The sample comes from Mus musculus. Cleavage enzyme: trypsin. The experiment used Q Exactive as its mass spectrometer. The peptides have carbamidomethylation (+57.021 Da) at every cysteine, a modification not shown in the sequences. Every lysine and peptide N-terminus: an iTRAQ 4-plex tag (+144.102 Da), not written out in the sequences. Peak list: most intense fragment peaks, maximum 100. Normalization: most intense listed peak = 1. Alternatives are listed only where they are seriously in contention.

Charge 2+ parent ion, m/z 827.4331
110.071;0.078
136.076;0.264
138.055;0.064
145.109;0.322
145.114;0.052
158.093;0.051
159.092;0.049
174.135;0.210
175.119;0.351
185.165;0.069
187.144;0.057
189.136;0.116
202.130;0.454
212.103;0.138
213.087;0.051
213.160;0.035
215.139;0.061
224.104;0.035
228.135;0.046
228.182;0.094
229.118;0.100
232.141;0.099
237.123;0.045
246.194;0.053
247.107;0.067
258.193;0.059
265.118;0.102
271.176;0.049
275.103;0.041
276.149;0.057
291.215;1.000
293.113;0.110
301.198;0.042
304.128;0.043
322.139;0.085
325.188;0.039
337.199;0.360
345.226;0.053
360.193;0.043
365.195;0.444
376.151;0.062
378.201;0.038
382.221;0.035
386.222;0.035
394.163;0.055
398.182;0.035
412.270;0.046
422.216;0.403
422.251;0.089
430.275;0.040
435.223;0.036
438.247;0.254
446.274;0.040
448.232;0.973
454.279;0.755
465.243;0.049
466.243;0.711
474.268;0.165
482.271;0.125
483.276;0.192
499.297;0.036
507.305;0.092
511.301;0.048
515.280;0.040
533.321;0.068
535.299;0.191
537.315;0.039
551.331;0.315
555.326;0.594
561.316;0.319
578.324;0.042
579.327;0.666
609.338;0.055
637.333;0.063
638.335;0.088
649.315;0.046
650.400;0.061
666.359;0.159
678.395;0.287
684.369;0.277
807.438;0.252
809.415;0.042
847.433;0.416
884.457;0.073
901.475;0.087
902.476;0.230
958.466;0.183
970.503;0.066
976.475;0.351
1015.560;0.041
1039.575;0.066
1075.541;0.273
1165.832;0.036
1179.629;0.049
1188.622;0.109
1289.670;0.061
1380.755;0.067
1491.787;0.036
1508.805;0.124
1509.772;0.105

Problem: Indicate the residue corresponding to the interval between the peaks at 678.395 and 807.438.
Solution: A gap of 129.043 fits glutamate (E), residue mass 129.043.

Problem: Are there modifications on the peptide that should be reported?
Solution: None.

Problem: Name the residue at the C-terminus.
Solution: Lysine [K].

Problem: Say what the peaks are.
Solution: y1 291.215, y2 454.279, y3 555.326, y4 684.369, y5 847.433, y6 976.475, y7 1075.541, y8 1188.622, y9 1289.670, b1 202.130, b2 365.195, b3 466.243, b4 579.327, b5 678.395, b6 807.438, b7 970.503, y3-H2O 537.315, y4-H2O 666.359, y6-H2O 958.466, b3-H2O 448.232, b4-H2O 561.316, a1 174.135, a2 337.199, a3 438.247, a4 551.331, a5 650.400, internal LV-CO 185.165, internal TL-CO 187.144, internal LV 213.160, internal TL 215.139, internal VE 229.118, internal YT-CO 237.123, internal YT-H2O 247.107, internal YT 265.118, internal EY-H2O 275.103, internal EY 293.113, internal YTL-H2O 360.193, internal YET-H2O 376.151, internal YTL 378.201, internal YET 394.163, imm(Y) 136.076, tag ion 145.109

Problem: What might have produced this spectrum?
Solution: GYTLVEYETYK
How sure: 0.99

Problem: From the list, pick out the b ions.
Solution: b1, b2, b3, b4, b5, b6 and b7.

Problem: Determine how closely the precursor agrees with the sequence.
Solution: The computed m/z is 827.4343; the error is therefore -1.5 ppm.

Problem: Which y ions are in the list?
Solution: y1, y2, y3, y4, y5, y6, y7, y8 and y9.